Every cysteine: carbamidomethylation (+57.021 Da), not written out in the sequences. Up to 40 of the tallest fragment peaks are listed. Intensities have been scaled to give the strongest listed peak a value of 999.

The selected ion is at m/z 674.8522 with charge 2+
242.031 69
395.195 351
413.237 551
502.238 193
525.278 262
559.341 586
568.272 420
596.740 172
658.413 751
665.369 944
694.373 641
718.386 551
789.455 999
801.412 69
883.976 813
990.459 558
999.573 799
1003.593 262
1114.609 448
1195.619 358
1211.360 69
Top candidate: ESEITMVEALVK
Assignment confidence: good, 90%
Other possibilities: -
Mods: none; Calculated monoisotopic mass: 1347.6956 Da; Share of listed intensity explained: 42%; Cleavages seen: 5 of 11; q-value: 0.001; Taxon: Chlamydomonas reinhardtii; Residues whose order the peaks leave open: E1-E3, I4-T5, E8-A9, L10-K12
Assignments: 559.34 is y5; 658.41 is y6; 789.46 is y7; 1003.59 is y9; 990.46 is b9; 1114.61 is y10-H2O; 413.24 is int. VEAL

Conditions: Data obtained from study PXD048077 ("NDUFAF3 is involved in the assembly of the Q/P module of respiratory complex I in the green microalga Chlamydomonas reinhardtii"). Species of origin: Chlamydomonas reinhardtii. Recorded for this sample: material: purified mitochondria; extract: immunoprecipitation eluate. Digested with trypsin. Spectra from Q Exactive.